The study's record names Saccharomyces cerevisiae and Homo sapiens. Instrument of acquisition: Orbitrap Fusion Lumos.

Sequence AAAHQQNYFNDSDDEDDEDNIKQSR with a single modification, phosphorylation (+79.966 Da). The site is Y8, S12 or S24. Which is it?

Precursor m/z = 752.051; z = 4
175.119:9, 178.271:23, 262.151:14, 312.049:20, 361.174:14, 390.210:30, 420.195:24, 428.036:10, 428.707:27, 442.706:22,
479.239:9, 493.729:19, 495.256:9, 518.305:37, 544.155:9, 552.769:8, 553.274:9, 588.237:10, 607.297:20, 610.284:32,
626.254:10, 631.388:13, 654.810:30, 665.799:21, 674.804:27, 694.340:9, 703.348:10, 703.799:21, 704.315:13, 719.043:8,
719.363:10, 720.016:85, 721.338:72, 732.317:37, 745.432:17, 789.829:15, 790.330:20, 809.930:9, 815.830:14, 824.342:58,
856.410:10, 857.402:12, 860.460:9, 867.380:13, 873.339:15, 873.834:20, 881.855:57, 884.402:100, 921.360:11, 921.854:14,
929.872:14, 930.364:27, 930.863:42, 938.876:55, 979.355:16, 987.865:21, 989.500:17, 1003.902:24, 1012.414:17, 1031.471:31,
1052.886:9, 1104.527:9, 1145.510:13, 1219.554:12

On the basis of b8 2+ at 442.706, b8 at 884.402 and b9 at 1031.471, the site that fits is S12, not Y8. The ion evidence from y4 at 518.305, y10 2+ at 610.284 and y12 2+ at 732.317 matches a modified S12 and not a modification on S24. The site of modification is S12; the peptide is AAAHQQNYFNDS[Phospho]DDEDDEDNIKQSR.

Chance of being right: 99%
Fragment annotation: [(884.402, "b8"), (721.338, "b7"), (824.342, "y14-H3PO4 2+"), (881.855, "y15-H3PO4 2+"), (938.876, "y16-H3PO4 2+"), (732.317, "y12 2+"), (518.305, "y4"), (610.284, "y10 2+"), (1031.471, "b9"), (390.210, "y3"), (674.804, "y11 2+"), (442.706, "b8 2+"), (987.865, "y16 2+"), (665.799, "y11-H2O 2+"), (790.330, "y13 2+ 13C"), (607.297, "b6"), (873.834, "y14 2+ 13C"), (745.432, "y6"), (1012.414, "y17-H3PO4 2+"), (989.500, "y8"), (979.355, "y16-NH3 2+"), (873.339, "y14 2+"), (789.829, "y13 2+"), (262.151, "y2"), (361.174, "b7 2+"), (631.388, "y5"), (1145.510, "b10"), (704.315, "b7-NH3"), (867.380, "b8-NH3"), (1219.554, "y10"), (856.410, "a8"), (860.460, "y7"), (479.239, "b5"), (553.274, "y9 2+ 13C"), (1052.886, "y17-NH3 2+"), (175.119, "y1"), (495.256, "y8 2+"), (1104.527, "y9"), (552.769, "y9 2+")]